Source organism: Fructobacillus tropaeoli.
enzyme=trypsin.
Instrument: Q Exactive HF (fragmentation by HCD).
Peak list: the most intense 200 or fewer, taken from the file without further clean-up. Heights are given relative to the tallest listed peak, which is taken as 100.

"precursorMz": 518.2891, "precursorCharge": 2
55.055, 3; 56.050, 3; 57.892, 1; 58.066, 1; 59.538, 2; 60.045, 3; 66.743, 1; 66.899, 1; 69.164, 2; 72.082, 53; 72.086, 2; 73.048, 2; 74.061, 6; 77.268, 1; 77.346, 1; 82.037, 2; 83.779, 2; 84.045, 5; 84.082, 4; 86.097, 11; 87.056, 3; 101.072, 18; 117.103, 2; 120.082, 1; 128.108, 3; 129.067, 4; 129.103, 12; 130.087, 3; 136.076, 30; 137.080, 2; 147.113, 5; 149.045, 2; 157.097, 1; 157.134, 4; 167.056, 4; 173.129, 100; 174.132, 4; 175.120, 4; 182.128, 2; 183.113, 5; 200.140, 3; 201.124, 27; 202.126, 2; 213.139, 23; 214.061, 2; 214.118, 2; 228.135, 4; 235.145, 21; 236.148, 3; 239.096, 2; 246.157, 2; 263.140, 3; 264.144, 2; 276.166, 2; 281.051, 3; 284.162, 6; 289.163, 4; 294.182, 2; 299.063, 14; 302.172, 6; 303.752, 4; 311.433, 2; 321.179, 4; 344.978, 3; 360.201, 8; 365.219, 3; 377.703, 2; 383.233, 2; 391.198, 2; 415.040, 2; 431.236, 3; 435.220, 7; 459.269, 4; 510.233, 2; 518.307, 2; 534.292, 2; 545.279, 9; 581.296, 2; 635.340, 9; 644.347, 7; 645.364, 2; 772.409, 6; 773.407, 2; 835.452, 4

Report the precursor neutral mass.
(m/z − 1.00728) × 2 = 1034.564 Da.

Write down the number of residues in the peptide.
Its length is 10 residues.

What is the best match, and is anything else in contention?
TVTVTVNSSK - very high, 99%

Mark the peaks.
a2 (173.129), Imm-V (72.082), b2 (201.124), y1-H2O (129.103), y6 (635.340), y4 (435.220), a1 (74.061), b3 (302.172), b3-H2O (284.162), b2-H2O (183.113), y1 (147.113), a2 13C (174.132), Imm-K-NH3 (84.082), y3 (321.179), y8 (835.452), Imm-N (87.056), Imm-S (60.045), y1-NH3 (130.087), y5 (534.292), b4-H2O (383.233), internal VN (214.118), b2 13C (202.126)
Likely interfering peptide: YVQVNANAR/2 at m/z 517.77, with y1 (175.120), y2 (246.157), b2 (263.140), y3 (360.201), b3 (391.198), y4 (431.236), y5 (545.279), y6 (644.347), y7 (772.409)